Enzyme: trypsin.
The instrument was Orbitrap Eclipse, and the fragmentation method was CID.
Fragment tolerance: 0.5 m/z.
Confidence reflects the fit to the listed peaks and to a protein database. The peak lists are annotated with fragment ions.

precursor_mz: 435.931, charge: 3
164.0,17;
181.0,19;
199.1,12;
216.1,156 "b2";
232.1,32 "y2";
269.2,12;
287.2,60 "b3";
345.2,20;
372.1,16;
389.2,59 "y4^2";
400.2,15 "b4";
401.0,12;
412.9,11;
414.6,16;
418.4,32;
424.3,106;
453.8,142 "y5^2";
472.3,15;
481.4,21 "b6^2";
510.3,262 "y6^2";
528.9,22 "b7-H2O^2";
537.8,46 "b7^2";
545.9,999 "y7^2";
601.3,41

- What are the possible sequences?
  SQALEK(tmtpro)LGR
Confidence: almost certain

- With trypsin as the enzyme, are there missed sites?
  1: after K6.

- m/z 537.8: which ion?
  The annotation at m/z 537.8 is b7^2, which stands for the first 7 residues (SQALEKL), charge 2+.

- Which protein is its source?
  Protein unc-45 homolog A (UNC45A, Q9H3U1), residues 99 to 107.

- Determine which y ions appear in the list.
  y2, y4, y5, y6 and y7.